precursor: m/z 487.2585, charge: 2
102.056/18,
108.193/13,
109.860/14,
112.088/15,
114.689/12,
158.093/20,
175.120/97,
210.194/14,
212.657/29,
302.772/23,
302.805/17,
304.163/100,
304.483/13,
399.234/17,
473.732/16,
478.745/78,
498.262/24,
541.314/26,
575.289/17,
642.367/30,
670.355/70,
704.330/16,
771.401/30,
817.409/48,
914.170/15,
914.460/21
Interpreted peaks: 175.120 -> y1 | 304.163 -> y2 | 575.289 -> y5 | 704.330 -> y6 | 817.409 -> y7 | 399.234 -> b3 | 541.314 -> b5 | 670.355 -> b6 | 158.093 -> y1-NH3 | 478.745 -> precursor-NH3++ | 102.056 -> immonium E | 112.088 -> immonium R-NH3
Best candidate: RLEAAEER (99%)
PTMs: none; Theoretical neutral mass: 972.4989 Da; Error: +3.7 ppm; Matched intensity: 66%; Bonds covered: 6 of 7; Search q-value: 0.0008; Order taken from the database: none

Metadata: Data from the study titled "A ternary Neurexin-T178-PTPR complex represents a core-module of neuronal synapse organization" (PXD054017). Organisms in this study: Mus musculus and Rattus norvegicus. The protease here was trypsin. Spectra were acquired by HCD fragmentation.